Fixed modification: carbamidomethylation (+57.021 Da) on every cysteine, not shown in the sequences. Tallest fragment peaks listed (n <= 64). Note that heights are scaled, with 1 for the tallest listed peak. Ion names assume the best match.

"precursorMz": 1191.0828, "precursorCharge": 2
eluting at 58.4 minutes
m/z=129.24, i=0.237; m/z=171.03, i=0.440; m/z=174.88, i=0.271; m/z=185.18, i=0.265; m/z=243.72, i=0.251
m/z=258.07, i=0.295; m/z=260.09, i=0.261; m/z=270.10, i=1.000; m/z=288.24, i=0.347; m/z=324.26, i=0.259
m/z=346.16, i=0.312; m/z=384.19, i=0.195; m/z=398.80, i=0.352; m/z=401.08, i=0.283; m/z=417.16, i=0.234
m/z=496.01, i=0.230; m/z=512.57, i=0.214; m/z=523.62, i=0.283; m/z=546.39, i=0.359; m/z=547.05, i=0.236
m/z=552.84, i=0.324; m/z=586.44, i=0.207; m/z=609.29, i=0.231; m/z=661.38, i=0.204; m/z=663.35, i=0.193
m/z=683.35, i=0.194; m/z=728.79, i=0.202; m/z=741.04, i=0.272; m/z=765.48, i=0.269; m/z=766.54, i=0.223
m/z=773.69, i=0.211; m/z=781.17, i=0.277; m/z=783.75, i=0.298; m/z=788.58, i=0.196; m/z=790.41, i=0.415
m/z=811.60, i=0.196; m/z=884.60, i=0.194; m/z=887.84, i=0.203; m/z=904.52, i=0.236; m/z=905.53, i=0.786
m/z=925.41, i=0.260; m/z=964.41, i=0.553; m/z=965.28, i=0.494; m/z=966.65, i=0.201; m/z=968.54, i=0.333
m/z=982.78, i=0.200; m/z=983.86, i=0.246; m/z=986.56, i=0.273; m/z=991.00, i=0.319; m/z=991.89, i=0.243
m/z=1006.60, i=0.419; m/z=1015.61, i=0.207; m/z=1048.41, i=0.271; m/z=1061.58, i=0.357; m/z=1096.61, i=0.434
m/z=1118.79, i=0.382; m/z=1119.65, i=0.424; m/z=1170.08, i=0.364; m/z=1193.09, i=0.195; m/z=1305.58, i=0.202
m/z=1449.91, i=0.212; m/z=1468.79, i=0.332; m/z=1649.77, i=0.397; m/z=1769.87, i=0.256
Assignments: y3 +GNR 346.16; y4 +A 417.16; y5 +E 546.39; y6 +D 661.38; y8 +DK 904.52; y10 +LT 1118.79; y11++ +V 609.29; y16++ 884.60; y19++ +GGV 991.00; b3 +STV 288.24; b4 +I 401.08; b2-H2O 171.03; b3-H2O 270.10; a3 260.09; a7 586.44; a15 or y13-H2O 1449.91
Peptide: STVIGGVNADYSVLTDKDEAGNR
Estimated probability: 0.99
Formula: C99H161N29O39 | Monoisotopic mass: 2380.1506 Da | Error: +0.2 ppm | Explained intensity: 27% | Cleavages seen: 10 of 22 | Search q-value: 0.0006 | From protein: CoA ester lyase (mclA, P71503) | Observed mass: 2380.151 Da

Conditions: Species sampled: Methylorubrum extorquens PA1. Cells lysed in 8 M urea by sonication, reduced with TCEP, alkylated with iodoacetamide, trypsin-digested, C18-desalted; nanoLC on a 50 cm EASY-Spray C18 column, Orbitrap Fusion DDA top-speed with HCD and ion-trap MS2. Experimental condition: strain: PA1; material: bacterial cells. Protein cleavage by trypsin. Spectra from Orbitrap Fusion, fragmentation method HCD. The fragment scans are low resolution (about ±0.5 m/z).